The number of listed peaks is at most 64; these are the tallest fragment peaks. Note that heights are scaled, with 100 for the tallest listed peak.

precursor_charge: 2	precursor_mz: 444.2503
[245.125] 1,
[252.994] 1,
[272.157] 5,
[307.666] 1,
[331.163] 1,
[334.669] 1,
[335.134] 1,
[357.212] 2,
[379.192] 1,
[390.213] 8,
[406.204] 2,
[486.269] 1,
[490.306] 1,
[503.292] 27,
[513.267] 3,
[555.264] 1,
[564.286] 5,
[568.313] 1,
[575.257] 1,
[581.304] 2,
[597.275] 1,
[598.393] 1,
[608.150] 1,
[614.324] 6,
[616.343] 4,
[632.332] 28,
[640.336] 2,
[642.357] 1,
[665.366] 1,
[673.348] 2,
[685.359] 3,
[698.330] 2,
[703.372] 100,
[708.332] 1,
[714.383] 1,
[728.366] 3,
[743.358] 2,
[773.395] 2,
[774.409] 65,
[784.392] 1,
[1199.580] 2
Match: LAAELQSR
Estimated confidence: very high
Modifications: none
Molecular formula: C37H66N12O13
Theoretical neutral mass: 886.4872 Da
Share of listed intensity explained: 81%
Bonds covered: 5 of 7
Source protein: Diacylglycerol lipase-alpha (Dagla, Q6WQJ1)
Taxon: Mus musculus
Observed mass: 886.486 Da
Order taken from the database: Q6-R8
Ion assignments:
[245.125] 1 [y2-NH3+],
[252.994] 1 [?],
[272.157] 5 [?],
[307.666] 1 [y5-H2O++],
[331.163] 1 [?],
[334.669] 1 [?],
[335.134] 1 [?],
[357.212] 2 [?],
[379.192] 1 [y7-NH3++],
[390.213] 8 [y3+],
[406.204] 2 [?],
[486.269] 1 [y4-NH3+],
[490.306] 1 [?],
[503.292] 27 [y4+],
[513.267] 3 [?],
[555.264] 1 [?],
[564.286] 5 [?],
[568.313] 1 [?],
[575.257] 1 [?],
[581.304] 2 [?],
[597.275] 1 [?],
[598.393] 1 [?],
[608.150] 1 [?],
[614.324] 6 [y5-H2O+],
[616.343] 4 [?],
[632.332] 28 [y5+],
[640.336] 2 [?],
[642.357] 1 [?],
[665.366] 1 [?],
[673.348] 2 [?],
[685.359] 3 [y6-H2O+],
[698.330] 2 [?],
[703.372] 100 [y6+],
[708.332] 1 [?],
[714.383] 1 [?],
[728.366] 3 [?],
[743.358] 2 [?],
[773.395] 2 [?],
[774.409] 65 [y7+],
[784.392] 1 [?],
[1199.580] 2 [?]

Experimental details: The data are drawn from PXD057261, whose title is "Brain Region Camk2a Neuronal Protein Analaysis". The sample derives from Mus musculus. Sample details: extract: BONCAT-labelled protein enrichment (DBCO beads). Cleavage enzyme: trypsin. The mass spectrometer used for acquisition was timsTOF Pro.